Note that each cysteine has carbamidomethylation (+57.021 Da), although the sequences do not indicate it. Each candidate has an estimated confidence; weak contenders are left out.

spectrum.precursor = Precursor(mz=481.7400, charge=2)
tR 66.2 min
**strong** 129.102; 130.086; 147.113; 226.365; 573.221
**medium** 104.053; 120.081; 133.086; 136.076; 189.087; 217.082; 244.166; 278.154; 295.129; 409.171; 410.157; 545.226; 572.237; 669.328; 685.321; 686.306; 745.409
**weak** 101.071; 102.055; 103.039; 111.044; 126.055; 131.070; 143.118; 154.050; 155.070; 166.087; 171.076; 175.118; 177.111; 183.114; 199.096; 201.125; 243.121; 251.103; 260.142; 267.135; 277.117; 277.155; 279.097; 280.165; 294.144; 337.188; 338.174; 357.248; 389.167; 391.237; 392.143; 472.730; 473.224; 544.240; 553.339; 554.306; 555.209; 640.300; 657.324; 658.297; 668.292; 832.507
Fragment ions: 147.113: y1, 129.102: y1-H2O, 130.086: y1-NH3, 104.053: imm. M, 572.237: y4, 136.076: imm. Y, 409.171: y3, 669.328: b6, 554.306: b5, 555.209: y4-NH3, 473.224: p-NH3 2+, 391.237: b4, 277.117: y2-NH3, 392.143: y3-NH3, 472.730: p-H2O 2+, 294.144: y2
Interpretation: VPPPYDM[+15.9949]K
Probability: 50%
Also possible: VPPP[+15.9949]YDMK (confidence 15%); VP[+15.9949]PPYDMK (confidence 10%); VPP[+15.9949]PYDMK (confidence 10%); none of these (confidence 15%)
Protein: E3 ubiquitin-protein ligase RBBP6 (RBBP6, Q7Z6E9)
Organism: Homo sapiens

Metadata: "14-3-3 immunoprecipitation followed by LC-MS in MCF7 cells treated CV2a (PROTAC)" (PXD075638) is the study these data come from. Sample source (organism): Homo sapiens. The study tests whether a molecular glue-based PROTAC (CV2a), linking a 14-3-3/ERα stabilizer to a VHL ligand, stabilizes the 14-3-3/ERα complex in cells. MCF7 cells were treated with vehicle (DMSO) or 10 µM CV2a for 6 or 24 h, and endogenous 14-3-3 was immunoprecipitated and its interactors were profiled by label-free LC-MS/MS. The sample: strain: MCF7; material: cells; extract: pan-14-3-3 immunoprecipitation. The sample was digested using trypsin. MS/MS on Orbitrap Exploris 480, fragmentation by HCD.